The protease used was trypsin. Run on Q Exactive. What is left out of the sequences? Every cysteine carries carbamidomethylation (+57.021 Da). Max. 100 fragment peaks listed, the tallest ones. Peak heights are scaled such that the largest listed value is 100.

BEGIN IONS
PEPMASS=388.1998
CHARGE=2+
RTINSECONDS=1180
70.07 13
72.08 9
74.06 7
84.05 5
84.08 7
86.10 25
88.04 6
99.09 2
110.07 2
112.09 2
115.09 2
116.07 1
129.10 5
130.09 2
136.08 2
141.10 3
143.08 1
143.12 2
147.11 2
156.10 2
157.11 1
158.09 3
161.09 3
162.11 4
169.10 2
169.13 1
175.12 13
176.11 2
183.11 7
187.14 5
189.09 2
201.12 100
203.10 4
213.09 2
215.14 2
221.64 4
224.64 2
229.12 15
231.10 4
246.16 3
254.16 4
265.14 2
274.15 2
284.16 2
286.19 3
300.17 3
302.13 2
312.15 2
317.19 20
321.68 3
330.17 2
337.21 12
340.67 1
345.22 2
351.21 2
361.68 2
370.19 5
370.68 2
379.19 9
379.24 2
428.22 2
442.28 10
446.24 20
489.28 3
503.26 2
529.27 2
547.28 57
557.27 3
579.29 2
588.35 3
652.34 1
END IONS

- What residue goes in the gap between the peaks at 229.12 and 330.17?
  A residue mass of 101.05, that of threonine (T), matches the observed gap of 101.05.

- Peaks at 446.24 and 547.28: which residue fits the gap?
  Gap 101.04: threonine (T), residue mass 101.05.

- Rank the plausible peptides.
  {"DLTEAAR": "95%"}

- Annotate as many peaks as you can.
  Imm-T	74.06
Imm-E-H2O	84.05
Imm-L/I	86.10
a1	88.04
Imm-R-NH3	112.09
internal AA-CO	115.09
internal AA	143.08
y1-H2O	157.11
y1-NH3	158.09
y1	175.12
internal LT-CO	187.14
a2	201.12
internal TE-CO	203.10
internal TE-H2O	213.09
internal LT	215.14
b2	229.12
internal TE	231.10
y2	246.16
y5-H2O++	265.14
y5++	274.15
y3-NH3	300.17
internal TEA	302.13
b3-H2O	312.15
y3	317.19
y6-H2O++	321.68
b3	330.17
prec-H2O++	379.19
y4-H2O	428.22
y4	446.24
y5-H2O	529.27
y5	547.28